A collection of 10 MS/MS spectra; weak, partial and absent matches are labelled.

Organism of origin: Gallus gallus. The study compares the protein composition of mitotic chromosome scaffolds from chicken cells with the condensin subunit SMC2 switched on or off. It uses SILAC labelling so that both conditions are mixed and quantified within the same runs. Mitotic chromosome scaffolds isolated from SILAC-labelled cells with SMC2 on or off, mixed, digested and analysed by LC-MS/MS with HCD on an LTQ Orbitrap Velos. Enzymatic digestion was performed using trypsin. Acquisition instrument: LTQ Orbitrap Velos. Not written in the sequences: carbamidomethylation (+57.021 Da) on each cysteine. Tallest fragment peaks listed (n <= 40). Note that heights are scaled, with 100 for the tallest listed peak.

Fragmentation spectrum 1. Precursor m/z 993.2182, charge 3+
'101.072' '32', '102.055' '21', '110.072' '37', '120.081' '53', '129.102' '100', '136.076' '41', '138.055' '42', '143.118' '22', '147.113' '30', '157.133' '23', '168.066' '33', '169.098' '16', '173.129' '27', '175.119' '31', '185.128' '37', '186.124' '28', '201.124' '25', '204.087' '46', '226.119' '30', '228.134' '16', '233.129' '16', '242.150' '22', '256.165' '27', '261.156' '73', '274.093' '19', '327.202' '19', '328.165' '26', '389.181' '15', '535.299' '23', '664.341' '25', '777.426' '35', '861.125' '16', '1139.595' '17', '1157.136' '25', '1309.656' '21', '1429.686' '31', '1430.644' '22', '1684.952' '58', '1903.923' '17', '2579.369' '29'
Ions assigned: y1-H2O 129.102, y2 261.156, y14 1684.952, imm. F 120.081, b2 185.128, imm. H 110.072, b8 777.426, imm. Q 101.072, y1 147.113, b3 256.165, b7 664.341, b6 535.299, a2 157.133, int(QL) 242.150, imm. E 102.055, b4 327.202, int(VQ) 228.134
Top hit: ALAAAHELLCNKPEQEKFLLVQLVNK with an M+1 precursor
Chance of being right: 0.85
Intensity explained: 52% | Bonds covered: 9 of 25

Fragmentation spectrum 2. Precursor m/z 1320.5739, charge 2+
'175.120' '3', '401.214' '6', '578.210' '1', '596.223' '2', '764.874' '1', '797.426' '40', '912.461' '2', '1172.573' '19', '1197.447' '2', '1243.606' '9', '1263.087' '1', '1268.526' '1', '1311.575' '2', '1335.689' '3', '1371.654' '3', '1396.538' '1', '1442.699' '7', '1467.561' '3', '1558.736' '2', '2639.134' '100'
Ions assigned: precursor 2639.134, y7 797.426, y10 1172.573, y11 1243.606, y13 1442.699, y3 401.214, b13 1467.561, y1 175.120, y12 1371.654, y8 912.461, b10 1197.447, precursor-NH3^2+ 1311.575, b5 596.223, b5-H2O 578.210, b12 1396.538
Top hit: SEYSEIDEEDAQAPYDPNGKPER with an M+1 precursor
Chance of being right: 0.90
Intensity explained: 96% | Bonds covered: 9 of 22

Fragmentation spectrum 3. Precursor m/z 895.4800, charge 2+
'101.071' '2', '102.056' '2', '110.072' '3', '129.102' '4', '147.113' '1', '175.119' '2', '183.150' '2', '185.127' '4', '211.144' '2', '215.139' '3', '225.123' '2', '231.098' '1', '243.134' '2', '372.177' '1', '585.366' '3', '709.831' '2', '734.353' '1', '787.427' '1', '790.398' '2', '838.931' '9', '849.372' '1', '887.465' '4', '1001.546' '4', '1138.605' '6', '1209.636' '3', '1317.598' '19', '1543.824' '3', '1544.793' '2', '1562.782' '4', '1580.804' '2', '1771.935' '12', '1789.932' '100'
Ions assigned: precursor 1789.932, y15^2+ 838.931, y10 1138.605, y9 1001.546, y1 185.127, y14-NH3 1562.782, y5 585.366, imm. H 110.072, y11 1209.636, imm. Q 101.071, a2 183.150, y14^2+ 790.398, b2 211.144
Top hit: LPQNQAHSTLDSTLVR[+10.0083]
Chance of being right: 0.90
Intensity explained: 68% | Bonds covered: 7 of 15

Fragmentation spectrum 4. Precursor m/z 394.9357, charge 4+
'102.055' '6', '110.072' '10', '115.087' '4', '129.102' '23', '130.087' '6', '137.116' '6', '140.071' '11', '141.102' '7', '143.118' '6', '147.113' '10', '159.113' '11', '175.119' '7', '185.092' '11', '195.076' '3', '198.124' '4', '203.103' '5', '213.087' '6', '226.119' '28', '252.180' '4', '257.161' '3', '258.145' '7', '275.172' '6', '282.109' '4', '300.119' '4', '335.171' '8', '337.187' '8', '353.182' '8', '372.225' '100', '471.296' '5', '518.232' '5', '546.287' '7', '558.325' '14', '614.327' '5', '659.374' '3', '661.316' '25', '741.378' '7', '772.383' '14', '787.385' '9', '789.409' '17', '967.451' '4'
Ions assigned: none made
Top hit: not identified

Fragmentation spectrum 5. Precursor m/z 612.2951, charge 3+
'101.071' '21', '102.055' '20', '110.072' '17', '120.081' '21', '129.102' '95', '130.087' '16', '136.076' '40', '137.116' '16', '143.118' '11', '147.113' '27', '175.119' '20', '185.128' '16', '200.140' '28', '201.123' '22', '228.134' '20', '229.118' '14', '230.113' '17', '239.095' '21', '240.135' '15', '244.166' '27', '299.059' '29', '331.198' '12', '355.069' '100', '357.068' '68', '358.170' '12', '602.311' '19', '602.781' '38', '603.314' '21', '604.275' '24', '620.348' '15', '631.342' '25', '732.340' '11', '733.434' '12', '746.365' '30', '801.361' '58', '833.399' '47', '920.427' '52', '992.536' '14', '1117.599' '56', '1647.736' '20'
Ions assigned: y1-H2O 129.102, b7 801.361, y9 920.427, y8 833.399, y7 746.365, y1 147.113, y2 244.166, y6 631.342, imm. Q 101.071, a1 102.055, y1-NH3 130.087, b2-H2O 240.135, y3 331.198
Top hit: EKVEAEDLSSDAQTSPK with an M+1 precursor
Chance of being right: 0.99
Intensity explained: 39% | Bonds covered: 8 of 16

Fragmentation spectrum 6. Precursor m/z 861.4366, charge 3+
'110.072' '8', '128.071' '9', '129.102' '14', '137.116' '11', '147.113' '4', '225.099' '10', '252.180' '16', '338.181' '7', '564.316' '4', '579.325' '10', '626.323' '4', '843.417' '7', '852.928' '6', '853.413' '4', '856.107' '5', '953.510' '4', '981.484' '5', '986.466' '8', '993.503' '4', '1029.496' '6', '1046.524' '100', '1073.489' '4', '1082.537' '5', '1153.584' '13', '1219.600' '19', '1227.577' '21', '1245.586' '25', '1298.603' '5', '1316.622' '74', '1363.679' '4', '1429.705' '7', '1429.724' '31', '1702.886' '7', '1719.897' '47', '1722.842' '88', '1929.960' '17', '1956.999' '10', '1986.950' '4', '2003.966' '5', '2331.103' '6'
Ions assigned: y13 1429.724, y11 1219.600, y2 252.180, b11 1153.584, y1-H2O 137.116, y18 1956.999, y5 579.325, imm. H 110.072, b22 2331.103, b19 2003.966, y10 1082.537, y9 953.510, b6 626.323, b19-NH3 1986.950, b19-H2O^2+ 993.503
Top hit: K[+8.0142]ADTTTPTTIDPIHESSSLPTEPK[+8.0142]
Chance of being right: 0.85
Intensity explained: 24% | Bonds covered: 7 of 23

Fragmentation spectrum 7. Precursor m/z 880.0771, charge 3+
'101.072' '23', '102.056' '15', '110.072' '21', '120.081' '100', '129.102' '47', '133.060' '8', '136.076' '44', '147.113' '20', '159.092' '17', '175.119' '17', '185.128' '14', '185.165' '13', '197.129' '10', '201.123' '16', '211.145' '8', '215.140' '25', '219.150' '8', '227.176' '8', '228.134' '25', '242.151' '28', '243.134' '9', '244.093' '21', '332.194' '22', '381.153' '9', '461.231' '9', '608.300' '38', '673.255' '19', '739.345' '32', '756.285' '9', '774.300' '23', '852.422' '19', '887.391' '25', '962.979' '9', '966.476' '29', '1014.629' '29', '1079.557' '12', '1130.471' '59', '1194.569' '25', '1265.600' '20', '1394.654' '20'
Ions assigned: imm. F 120.081, b9 1130.471, y1-H2O 129.102, imm. Y 136.076, y5 608.300, y6 739.345, y8 966.476, int(QL) 242.151, y10 1194.569, b7 887.391, int(TL) 215.140, int(LN) 228.134, imm. Q 101.072, b6 774.300, y3 332.194, int(DQ) 244.093, imm. H 110.072, y11 1265.600, y12 1394.654, y1 147.113, b5 673.255, y7 852.422, y2-NH3 201.123, imm. E 102.056, y9 1079.557, int(TL-H2O) 197.129, y4 461.231, b6-H2O 756.285, b3 381.153, int(LE) 243.134
Top hit: NHEYETLDQLEADLNLMFENAK with an M+1 precursor
Chance of being right: 0.99
Intensity explained: 86% | Bonds covered: 16 of 21

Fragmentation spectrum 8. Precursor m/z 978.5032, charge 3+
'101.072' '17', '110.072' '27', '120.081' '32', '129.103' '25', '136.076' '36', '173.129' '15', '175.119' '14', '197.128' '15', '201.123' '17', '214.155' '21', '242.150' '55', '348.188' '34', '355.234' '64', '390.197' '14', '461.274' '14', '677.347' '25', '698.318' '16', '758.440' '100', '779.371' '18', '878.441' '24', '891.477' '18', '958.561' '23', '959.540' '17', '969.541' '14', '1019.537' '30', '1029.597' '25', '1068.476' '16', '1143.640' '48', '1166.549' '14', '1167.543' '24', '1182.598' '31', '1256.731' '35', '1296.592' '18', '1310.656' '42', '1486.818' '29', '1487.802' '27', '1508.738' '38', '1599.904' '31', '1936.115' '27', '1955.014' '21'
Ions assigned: int(LLGA) 355.234, int(LGA) 242.150, y13 1310.656, b14 1508.738, imm. Y 136.076, y11 1182.598, y10 1019.537, imm. H 110.072, y1-H2O 129.103, y6 677.347, b12 1296.592, y8 891.477, imm. Q 101.072, a2 201.123, y3 390.197
Top hit: LDPSVCESSHLAVLLGAYGATLSTVDQK with an M+2 precursor
Chance of being right: 0.90
Intensity explained: 41% | Bonds covered: 8 of 27

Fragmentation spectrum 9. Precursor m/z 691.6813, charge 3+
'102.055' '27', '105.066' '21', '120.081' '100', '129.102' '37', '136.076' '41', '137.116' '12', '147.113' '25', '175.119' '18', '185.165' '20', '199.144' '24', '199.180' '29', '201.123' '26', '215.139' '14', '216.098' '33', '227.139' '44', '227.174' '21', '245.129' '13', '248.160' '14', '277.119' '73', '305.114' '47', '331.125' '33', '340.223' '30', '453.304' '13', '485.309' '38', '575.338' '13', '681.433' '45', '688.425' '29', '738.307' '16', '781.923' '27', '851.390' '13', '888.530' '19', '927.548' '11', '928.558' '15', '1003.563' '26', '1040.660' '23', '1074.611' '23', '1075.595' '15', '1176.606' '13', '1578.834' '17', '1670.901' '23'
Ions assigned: imm. F 120.081, imm. Y 136.076, y1-H2O 129.102, b3 331.125, b2 216.098, y6 688.425, y9 1003.563, y1 147.113, y10 1074.611, y8 888.530, y14 1578.834, b6 738.307, y2 248.160, b7 851.390, y5 575.338
Top hit: SQDYPFLM[+15.9949]ADSLLDVLTK with an M+1 precursor
Chance of being right: 0.99
Intensity explained: 41% | Bonds covered: 12 of 17

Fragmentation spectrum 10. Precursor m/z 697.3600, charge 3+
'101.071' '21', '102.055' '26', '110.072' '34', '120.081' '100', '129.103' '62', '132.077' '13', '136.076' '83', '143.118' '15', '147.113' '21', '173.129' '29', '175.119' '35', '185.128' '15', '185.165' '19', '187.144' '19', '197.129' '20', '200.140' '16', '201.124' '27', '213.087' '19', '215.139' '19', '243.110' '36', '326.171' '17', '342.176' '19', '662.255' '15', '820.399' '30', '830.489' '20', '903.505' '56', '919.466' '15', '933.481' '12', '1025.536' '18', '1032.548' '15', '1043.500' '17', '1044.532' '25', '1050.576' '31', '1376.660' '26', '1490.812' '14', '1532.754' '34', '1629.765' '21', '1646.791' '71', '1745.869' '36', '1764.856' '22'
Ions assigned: imm. Y 136.076, y15 1646.791, y16 1745.869, y1 175.119, y14 1532.754, imm. H 110.072, a1 102.055, y12 1376.660, y15-NH3 1629.765, b2-H2O 213.087, b3-H2O 326.171, y9 1043.500, b9 933.481
Top hit: ETLVNGVGYLHEGLTAMER with an M+1 precursor
Chance of being right: 0.55